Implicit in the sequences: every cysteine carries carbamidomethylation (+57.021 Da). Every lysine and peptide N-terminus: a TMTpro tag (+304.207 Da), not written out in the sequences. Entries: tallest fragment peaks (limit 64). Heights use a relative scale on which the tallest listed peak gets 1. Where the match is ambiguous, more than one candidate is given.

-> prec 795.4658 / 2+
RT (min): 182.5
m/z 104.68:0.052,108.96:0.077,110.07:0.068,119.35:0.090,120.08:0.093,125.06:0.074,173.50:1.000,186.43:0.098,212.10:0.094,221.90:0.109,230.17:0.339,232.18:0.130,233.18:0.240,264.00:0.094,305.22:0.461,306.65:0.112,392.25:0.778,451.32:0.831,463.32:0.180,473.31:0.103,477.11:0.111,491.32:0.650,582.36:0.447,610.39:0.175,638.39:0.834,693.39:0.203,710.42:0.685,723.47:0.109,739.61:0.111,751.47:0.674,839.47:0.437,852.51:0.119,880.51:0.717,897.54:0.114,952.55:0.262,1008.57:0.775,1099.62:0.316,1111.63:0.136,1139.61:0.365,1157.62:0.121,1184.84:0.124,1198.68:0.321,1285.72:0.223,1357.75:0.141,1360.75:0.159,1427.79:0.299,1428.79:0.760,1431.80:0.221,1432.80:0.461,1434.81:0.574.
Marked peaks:
immonium F	120.08
whole tag	305.22
b1+	392.25
y1+	451.32
a2+	463.32
b2-H2O+	473.31
b2+	491.32
y2+	582.36
a3+	610.39
b3+	638.39
y3-NH3+	693.39
y3+	710.42
a4+	723.47
b4+	751.47
y4+	839.47
a5+	852.51
b5+	880.51
y5+	952.55
b6+	1008.57
y6+	1099.62
b7+	1139.61
y7+	1198.68
Peptide: SVFLEQMK (very high)
Calculated mass: 1588.9144 Da; Precursor mass error: +1.7 ppm; Matched intensity: 61%; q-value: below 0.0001; Protein match: eIF5-mimic protein 2 (Bzw1, Q9CQC6); Residues: 391-398; Species: Mus musculus; Observed mass: 1588.917 Da; Order taken from the database: none

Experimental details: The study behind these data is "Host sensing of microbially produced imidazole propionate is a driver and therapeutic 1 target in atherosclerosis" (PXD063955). Species: Mus musculus. For digestion, trypsin was used. The fragmentation method was HCD, and the measurements were made on Orbitrap Fusion.